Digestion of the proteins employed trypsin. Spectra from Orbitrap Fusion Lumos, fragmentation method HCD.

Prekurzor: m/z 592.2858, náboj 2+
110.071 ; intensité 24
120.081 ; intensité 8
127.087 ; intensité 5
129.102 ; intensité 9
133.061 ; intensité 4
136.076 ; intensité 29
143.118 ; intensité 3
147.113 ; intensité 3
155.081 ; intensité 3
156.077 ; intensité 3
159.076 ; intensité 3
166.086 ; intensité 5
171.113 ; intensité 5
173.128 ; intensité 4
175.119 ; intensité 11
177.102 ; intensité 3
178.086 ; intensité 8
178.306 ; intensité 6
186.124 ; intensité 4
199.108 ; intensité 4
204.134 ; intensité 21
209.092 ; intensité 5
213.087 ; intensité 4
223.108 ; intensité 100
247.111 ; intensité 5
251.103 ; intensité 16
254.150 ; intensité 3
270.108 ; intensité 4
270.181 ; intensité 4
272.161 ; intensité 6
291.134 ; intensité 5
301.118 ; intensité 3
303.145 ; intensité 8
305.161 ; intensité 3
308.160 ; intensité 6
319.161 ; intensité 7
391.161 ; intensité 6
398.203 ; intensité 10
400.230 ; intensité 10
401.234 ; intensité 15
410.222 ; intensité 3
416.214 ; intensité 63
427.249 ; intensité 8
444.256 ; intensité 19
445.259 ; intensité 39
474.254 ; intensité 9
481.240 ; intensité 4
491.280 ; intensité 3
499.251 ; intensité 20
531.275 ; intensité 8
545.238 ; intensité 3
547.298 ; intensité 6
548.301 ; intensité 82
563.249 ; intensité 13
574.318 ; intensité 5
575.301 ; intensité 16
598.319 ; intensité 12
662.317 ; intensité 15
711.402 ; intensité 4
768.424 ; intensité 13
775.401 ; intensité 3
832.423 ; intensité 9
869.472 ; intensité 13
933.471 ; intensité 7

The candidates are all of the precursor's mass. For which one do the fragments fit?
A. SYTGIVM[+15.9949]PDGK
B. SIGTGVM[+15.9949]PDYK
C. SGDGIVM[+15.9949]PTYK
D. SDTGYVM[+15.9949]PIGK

Final answer: A, SYTGIVM[+15.9949]PDGK.

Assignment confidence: very high
Peaks accounted for: y1 (147.113), y2 (204.134), y3 (319.161), y4 (416.214), y5 (563.249), y6 (662.317), y7 (775.401), y8 (832.423), y9 (933.471), b2 (251.103), y1-H2O (129.102), y2-H2O (186.124), y4-H2O (398.203), y5-CH4SO (499.251), y5-H2O (545.238), y6-CH4SO (598.319), y7-CH4SO (711.402), y8-CH4SO (768.424), y9-CH4SO (869.472), b4-H2O (391.161), a2 (223.108), internal GI-CO (143.118), internal TG (159.076), internal GI (171.113), internal PD (213.087), internal VM[+15.9949] (247.111), internal TGI-H2O (254.150), internal PDG (270.108), internal GIV (270.181), internal TGI (272.161), Imm-Y (136.076)